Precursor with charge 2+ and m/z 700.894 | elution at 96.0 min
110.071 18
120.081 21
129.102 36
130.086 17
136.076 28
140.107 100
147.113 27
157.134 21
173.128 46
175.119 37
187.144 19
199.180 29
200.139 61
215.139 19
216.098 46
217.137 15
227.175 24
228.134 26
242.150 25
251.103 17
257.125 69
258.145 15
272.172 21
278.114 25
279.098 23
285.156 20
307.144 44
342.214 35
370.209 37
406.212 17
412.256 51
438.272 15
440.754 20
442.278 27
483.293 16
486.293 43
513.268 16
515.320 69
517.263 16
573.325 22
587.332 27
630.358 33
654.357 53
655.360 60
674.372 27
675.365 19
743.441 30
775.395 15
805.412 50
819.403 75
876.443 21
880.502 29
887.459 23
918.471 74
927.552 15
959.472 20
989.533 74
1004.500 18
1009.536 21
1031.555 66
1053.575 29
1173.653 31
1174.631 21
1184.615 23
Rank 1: NLK[Propionyl]K[Propionyl]MTSPLEK, high, 90%
Cleavages seen: 7 of 10; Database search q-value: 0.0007; Source protein: NAD-dependent malic enzyme, mitochondrial (ME2, P23368); Residues: 71-81; Observed mass: 1399.773 Da; Order taken from the database: N1-L2, P8-E10
Peaks accounted for: y1 = 147.113, y4 = 486.293, y5 = 573.325, y6 = 674.372, y7 = 805.412, y8 = 989.533, y9 = 1173.653, y9++ = 587.332, b2 = 228.134, b3 = 412.256, y1-H2O = 129.102, y1-NH3 = 130.086, y2-H2O = 258.145, a2 = 200.139

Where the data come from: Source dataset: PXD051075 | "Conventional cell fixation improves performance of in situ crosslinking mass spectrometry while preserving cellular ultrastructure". Species in the dataset: Escherichia coli and Homo sapiens. The digestion used trypsin. Note that the data were acquired on Orbitrap Eclipse with HCD fragmentation.